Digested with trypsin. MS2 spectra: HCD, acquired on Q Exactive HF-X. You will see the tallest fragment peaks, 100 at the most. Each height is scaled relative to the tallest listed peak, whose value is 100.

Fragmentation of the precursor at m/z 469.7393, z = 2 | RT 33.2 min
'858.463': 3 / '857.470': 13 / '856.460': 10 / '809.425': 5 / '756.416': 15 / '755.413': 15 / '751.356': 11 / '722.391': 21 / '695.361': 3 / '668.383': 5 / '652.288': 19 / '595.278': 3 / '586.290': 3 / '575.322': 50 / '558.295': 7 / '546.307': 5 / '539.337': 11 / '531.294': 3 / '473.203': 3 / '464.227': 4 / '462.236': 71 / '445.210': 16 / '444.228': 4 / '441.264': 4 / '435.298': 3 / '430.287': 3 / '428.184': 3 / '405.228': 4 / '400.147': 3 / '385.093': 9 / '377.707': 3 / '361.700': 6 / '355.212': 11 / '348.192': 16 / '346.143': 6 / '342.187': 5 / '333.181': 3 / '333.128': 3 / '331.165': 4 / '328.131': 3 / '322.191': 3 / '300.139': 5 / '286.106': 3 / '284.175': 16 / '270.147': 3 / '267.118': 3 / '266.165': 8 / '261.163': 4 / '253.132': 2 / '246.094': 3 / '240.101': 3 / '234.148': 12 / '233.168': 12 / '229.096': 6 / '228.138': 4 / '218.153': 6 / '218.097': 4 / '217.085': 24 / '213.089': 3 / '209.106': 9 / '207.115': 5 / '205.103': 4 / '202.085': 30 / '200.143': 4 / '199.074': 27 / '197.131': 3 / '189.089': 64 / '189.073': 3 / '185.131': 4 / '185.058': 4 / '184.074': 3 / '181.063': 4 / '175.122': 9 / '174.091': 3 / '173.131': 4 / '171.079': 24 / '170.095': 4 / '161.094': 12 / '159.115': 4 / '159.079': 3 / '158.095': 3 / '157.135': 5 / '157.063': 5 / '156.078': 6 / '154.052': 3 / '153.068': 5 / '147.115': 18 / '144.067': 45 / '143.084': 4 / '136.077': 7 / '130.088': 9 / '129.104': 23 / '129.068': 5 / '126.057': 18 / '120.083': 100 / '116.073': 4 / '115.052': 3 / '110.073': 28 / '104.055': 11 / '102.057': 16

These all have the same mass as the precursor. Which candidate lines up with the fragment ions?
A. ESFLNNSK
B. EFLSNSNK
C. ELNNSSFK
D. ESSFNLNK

The peptide is ESFLNNSK (A).

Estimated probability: 0.99
Ion assignments:
mz,ion
147.115,y1
234.148,y2
348.192,y3
462.236,y4
575.322,y5
722.391,y6
361.700,y6++
809.425,y7
217.085,b2
129.104,y1-H2O
130.088,y1-NH3
331.165,y3-NH3
444.228,y4-H2O
445.210,y4-NH3
558.295,y5-NH3
199.074,b2-H2O
346.143,b3-H2O
102.057,a1
189.089,a2
174.091,internal-NS-CO
184.074,internal-NS-H2O
200.143,internal-LN-CO
202.085,internal-NS
228.138,internal-LN
229.096,internal-NN
233.168,internal-FL-CO
261.163,internal-FL
120.083,imm. F
Probably mixed in: DTANM[Oxidation]TSEALAHK (3+), giving y2 284.175, y3 355.212, y5 539.337, y6 668.383, y7 755.413, y8 856.460